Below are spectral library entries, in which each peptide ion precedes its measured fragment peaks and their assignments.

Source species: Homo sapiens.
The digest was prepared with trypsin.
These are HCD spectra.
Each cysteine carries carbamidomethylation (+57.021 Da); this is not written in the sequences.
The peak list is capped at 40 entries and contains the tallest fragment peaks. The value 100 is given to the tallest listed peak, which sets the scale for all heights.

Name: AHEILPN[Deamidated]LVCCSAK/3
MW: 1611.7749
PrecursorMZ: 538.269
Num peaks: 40
110.072 12 H immonium
120.082 17
129.103 24 y1-H2O
130.087 12 y1-NH3
133.044 17 C(cam) immonium
136.077 15
143.119 9
147.114 23 y1
171.114 12
175.120 10
178.066 10
185.166 24 int(LV-CO)
201.124 14 y2-NH3
209.105 36 b2
213.088 37 int(PN[Deamidated])
213.160 8 int(LV)
218.151 12 y2
229.120 8 int(N[Deamidated]L)
244.167 18
280.167 15
305.183 21 y3
313.127 8 y5^2
321.070 9 int(CC)
326.174 9 int(LPN[Deamidated])
338.148 58 b3
342.132 8
362.662 8 y6^2
408.102 9 int(CCS)
423.238 9 a4
451.232 59 b4
461.128 9
465.215 20 y4
536.322 11 a5
564.317 73 b5
625.246 100 y5
724.316 42 y6
726.313 12
776.397 35 b7
837.401 13 y7
889.482 18 b8
Reliability: 0.99